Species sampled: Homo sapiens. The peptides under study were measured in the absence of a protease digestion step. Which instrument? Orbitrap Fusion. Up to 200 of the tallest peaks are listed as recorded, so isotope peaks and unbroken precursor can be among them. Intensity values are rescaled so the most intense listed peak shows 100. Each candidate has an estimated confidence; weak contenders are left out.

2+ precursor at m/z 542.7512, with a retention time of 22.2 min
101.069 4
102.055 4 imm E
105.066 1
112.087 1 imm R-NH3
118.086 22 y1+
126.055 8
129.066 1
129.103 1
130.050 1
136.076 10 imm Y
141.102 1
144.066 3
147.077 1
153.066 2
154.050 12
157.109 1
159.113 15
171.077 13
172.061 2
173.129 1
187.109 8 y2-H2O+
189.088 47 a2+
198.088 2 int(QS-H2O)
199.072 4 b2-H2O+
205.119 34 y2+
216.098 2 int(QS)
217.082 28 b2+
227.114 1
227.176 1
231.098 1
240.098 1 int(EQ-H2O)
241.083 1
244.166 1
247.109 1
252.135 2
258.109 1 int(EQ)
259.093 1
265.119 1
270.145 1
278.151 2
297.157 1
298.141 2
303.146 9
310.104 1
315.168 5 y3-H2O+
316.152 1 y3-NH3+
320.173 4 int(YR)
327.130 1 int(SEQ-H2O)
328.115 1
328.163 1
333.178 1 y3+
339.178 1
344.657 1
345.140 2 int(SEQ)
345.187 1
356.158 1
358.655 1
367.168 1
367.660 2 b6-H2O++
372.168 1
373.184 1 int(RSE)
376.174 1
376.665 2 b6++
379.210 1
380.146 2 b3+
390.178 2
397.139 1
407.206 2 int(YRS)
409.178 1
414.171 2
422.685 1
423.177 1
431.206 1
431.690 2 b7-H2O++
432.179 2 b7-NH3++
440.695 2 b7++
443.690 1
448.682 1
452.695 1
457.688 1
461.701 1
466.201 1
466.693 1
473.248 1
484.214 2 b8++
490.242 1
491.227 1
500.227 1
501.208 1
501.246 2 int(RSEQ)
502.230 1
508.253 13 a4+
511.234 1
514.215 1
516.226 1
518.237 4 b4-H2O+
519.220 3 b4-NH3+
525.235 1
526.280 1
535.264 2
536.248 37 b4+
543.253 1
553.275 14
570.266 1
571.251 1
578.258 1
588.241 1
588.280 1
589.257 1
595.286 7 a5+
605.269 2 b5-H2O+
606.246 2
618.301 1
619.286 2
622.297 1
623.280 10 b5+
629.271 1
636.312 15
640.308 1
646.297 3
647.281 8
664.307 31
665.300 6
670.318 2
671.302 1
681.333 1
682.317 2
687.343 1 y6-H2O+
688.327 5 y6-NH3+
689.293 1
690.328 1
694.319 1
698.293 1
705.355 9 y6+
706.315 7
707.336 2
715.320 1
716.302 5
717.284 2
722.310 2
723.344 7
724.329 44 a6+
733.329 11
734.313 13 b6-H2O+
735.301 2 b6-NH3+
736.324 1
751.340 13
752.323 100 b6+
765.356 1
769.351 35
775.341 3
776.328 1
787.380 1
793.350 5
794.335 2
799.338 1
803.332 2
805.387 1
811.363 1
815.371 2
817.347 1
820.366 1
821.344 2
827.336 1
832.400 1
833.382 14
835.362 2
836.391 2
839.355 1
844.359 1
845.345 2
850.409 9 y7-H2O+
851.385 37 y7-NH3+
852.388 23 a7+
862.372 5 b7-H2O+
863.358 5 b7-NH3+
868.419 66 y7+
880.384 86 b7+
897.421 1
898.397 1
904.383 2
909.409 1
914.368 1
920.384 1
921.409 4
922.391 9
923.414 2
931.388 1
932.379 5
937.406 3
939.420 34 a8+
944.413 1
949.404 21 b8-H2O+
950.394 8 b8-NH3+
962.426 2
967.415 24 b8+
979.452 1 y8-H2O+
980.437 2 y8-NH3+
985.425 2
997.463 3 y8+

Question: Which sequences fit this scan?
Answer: SEYRSEQSV
Assignment confidence: 99%
Other candidates: none close